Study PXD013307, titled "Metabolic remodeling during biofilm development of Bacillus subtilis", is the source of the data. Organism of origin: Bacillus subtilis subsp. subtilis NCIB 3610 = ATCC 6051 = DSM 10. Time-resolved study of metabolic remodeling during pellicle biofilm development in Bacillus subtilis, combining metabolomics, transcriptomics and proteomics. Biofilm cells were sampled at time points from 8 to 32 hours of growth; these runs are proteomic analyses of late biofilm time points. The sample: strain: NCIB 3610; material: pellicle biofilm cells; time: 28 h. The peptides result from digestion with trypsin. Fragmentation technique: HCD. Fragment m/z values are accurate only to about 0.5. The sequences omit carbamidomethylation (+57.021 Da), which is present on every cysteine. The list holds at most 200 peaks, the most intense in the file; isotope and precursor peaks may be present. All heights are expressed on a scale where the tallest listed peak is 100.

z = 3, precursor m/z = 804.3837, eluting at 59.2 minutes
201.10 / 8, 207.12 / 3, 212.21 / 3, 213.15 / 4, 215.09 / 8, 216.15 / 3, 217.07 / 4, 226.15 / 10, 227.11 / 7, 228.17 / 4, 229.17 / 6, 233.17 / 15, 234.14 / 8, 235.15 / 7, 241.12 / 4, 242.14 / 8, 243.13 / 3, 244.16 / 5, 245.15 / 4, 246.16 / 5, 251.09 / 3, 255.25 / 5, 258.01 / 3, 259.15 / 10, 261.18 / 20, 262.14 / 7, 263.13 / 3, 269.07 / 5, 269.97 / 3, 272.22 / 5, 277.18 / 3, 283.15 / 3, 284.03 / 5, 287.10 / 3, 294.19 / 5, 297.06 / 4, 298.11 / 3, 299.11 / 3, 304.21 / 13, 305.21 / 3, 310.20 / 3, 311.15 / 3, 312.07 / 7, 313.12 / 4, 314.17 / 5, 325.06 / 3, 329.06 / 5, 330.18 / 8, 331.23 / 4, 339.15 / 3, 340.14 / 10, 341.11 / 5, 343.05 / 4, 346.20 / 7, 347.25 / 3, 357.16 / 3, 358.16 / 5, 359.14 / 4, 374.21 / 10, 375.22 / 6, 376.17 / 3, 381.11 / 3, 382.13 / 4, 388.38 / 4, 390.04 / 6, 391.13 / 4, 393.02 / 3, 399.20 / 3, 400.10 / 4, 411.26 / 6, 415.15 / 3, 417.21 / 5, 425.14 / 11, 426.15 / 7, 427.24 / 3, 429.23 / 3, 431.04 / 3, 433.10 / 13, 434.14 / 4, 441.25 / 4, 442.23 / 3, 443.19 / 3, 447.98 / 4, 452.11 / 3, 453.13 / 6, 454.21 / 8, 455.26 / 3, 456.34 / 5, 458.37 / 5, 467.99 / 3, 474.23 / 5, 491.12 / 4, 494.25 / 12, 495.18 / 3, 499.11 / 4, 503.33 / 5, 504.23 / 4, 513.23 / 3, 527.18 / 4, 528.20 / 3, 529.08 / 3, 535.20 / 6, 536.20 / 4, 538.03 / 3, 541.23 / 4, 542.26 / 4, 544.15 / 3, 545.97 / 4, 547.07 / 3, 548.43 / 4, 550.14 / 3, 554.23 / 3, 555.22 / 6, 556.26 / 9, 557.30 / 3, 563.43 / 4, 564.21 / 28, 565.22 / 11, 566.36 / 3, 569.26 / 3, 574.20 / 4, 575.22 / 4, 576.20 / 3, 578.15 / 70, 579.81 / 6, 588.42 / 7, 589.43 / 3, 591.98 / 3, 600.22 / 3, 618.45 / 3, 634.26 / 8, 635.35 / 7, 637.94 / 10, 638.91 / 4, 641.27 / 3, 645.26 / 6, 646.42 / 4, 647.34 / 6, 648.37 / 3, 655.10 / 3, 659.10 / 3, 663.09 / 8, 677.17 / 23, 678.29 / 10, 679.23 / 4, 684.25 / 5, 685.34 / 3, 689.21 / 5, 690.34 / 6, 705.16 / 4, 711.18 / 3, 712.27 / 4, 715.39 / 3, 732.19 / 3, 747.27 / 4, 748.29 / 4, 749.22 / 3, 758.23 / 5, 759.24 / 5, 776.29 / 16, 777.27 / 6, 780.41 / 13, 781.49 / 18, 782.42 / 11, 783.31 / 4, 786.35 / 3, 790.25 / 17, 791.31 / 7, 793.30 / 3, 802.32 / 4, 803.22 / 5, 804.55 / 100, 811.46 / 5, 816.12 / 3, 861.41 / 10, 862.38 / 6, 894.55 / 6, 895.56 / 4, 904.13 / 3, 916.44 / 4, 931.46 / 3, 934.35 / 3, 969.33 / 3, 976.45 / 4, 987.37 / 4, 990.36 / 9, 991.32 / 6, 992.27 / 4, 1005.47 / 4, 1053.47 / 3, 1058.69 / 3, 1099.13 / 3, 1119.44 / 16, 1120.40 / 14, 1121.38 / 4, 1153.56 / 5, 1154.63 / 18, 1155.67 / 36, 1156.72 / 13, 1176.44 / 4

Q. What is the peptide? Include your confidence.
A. TAGCCLIGTASTVEEALLMEER
Assignment confidence: confident, 99%

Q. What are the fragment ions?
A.
y2: 304.21
b4: 390.04
y3: 433.10
y3 13C: 434.14
b5: 550.14
y4: 564.21
y4 13C: 565.22
b6: 663.09
y5: 677.17
y5 13C: 678.29
b7: 776.29
b7 13C: 777.27
y6: 790.25
y6 13C: 791.31
y7: 861.41
y7 13C: 862.38
b9: 934.35
y8: 990.36
y8 13C: 991.32
y9: 1119.44
y9 13C: 1120.40
y21++: 1155.67

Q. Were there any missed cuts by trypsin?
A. None present.

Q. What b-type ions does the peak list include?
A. b4, b5, b6, b7 and b9.

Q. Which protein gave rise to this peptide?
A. Probable nitronate monooxygenase (yrpB, O05413), residues 142 to 163.